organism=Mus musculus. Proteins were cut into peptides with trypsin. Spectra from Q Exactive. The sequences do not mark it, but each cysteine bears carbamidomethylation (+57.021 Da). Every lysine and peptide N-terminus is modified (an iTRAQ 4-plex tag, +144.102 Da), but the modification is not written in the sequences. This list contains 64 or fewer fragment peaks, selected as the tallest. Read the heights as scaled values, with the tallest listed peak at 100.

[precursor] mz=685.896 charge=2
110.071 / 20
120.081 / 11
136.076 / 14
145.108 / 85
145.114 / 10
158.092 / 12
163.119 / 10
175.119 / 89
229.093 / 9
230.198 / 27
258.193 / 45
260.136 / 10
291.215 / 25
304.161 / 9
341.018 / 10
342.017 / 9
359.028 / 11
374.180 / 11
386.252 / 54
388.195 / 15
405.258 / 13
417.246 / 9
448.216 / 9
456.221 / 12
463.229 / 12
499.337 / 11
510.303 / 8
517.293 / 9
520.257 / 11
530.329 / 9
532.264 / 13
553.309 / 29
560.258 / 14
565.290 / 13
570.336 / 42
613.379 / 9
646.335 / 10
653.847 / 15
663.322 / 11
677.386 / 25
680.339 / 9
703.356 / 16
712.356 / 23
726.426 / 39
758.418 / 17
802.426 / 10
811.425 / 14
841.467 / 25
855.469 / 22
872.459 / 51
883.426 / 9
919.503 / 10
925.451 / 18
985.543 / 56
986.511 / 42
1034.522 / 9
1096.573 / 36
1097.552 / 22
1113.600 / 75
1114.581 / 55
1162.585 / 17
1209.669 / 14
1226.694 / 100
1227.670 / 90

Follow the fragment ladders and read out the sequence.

The neutral mass is 1369.777 Da for the 2+ precursor at m/z 685.896.

y series from the C-terminal end, starting value H2O + H+ (19.018):
y1 175.119: +156.101 = R
y2 304.161: +129.042 = E
y3 417.246: +113.085 = L/I
y4 530.329: +113.083 = L/I
y6 758.418: +228.089 = a gap (could be M + P, or N + N, in either order)
y7 872.459: +114.041 = N
y8 985.543: +113.084 = L/I
y9 1113.600: +128.057 = Q
Step from the final y ion to the whole peptide (MH+): 257.18 = L/I with the terminal +144.10

From the N-terminus, the b series, with one proton (1.007) as its origin:
b1 258.193: +257.186 = L/I with the terminal +144.10
b2 386.252: +128.059 = Q
b3 499.337: +113.085 = L/I
b4 613.379: +114.042 = N
b6 841.467: +228.088 = a gap (could be M + P, or N + N, in either order)

Result: LQLN<gap 228.088>LLER, incomplete where a mass is shown. L stands for leucine or isoleucine, which have the same mass.

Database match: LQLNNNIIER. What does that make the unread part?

The gap of 228.088 is NN, calculated 228.086.
Total: 1369.780 Da calculated, 1369.777 Da from the precursor.

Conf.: 99%
Peaks accounted for:
| m/z | ion |
|---|---|
| 145.108 | whole tag |
| 158.092 | y1-NH3 |
| 175.119 | y1 |
| 230.198 | a1 |
| 258.193 | b1 |
| 304.161 | y2 |
| 386.252 | b2 |
| 417.246 | y3 |
| 456.221 | int(LNNN) |
| 499.337 | b3 |
| 530.329 | y4 |
| 613.379 | b4 |
| 677.386 | p-NH3++ |
| 758.418 | y6 |
| 841.467 | b6 |
| 872.459 | y7 |
| 985.543 | y8 |
| 1096.573 | y9-NH3 |
| 1113.600 | y9 |